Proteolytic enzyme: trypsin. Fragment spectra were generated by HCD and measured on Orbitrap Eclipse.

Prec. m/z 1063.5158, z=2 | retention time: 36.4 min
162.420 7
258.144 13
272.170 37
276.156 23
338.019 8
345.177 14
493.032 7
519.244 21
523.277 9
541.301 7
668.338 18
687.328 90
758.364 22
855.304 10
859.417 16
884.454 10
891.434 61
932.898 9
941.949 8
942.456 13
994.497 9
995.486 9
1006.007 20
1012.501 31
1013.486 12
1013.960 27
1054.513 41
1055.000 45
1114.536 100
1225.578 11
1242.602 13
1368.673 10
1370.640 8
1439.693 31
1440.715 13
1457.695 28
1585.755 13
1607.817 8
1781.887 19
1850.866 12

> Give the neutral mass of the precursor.
Applying (m/z − 1.00728) × 2 yields 2125.017 Da.

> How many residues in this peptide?
21 residues long.

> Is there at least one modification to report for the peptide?
Nope.

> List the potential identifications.
  DKTPVQSQQPSATAPAGADEK (firm, 99%)

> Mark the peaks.
y12	1114.536
y7	687.328
y18^2	891.434
precursor-17^2	1055.000
precursor-18^2	1054.513
b14	1439.693
b9	1012.501
y15	1457.695
y2	276.156
y8	758.364
y5	519.244
y20^2	1006.007
y18	1781.887
internal PVQSQQ	668.338
y9	859.417
b3	345.177
y13	1242.602
y16	1585.755
y19^2 iso1	942.456
y2-18	258.144
b19	1850.866
y13-17	1225.578
b8	884.454
b13	1368.673
b9-18	994.497
b9-17	995.486
b16	1607.817
y19^2	941.949
y14	1370.640
b5	541.301

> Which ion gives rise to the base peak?
Ion: y12. m/z: 1114.536. Corresponds to the last 12 residues (PSATAPAGADEK), charge 1+.